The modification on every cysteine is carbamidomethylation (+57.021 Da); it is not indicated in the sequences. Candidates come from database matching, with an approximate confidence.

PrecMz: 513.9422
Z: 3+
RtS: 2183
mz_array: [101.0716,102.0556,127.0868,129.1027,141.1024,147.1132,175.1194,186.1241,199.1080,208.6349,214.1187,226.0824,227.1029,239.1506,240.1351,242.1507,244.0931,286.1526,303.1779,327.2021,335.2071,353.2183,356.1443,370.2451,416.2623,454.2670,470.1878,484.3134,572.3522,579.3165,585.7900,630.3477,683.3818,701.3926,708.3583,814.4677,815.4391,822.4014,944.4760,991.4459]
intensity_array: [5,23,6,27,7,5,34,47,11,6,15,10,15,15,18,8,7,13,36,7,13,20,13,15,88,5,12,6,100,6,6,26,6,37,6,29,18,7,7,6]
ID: QKLPEENEGVIQR (secure)
Modified residues: none; Calculated monoisotopic mass: 1538.8053 Da; Error: -0.3 ppm; Matched intensity: 73%; Bond coverage: 8 of 12; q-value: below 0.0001; Neutral mass: 1538.805 Da
Peak identities: y(1)+ 175.1194 | y(2)+ 303.1779 | y(3)+ 416.2623 | y(3)++ 208.6349 | y(5)+ 572.3522 | y(6)+ 701.3926 | y(7)+ 815.4391 | y(8)+ 944.4760 | y(10)++ 585.7900 | b(3)+ 370.2451 | y(2)-NH3+ 286.1526 | y(6)-H2O+ 683.3818 | b(2)-H2O+ 239.1506 | b(2)-NH3+ 240.1351 | b(3)-NH3+ 353.2183 | b(5)-NH3+ 579.3165 | b(6)-NH3+ 708.3583 | b(7)-NH3+ 822.4014 | a(1)+ 101.0716 | internal-PE-CO 199.1080 | internal-EN-H2O 226.0824 | internal-PE 227.1029 | internal-IQ 242.1507 | internal-EN 244.0931 | internal-PEE 356.1443 | internal-PEEN 470.1878 | imm(E) 102.0556

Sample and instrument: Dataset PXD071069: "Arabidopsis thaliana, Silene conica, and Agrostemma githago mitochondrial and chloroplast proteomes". Recorded for this sample: organism: Arabidopsis thaliana; strain: Col-0; material: purified chloroplasts from rosette leaves; time: about 9 weeks after sowing; medium: potting mix, short day (10 h light); extract: PreOmics iST lysis, S-trap tryptic digest. The peptides result from digestion with trypsin. Recorded with HCD fragmentation (instrument: Q Exactive HF).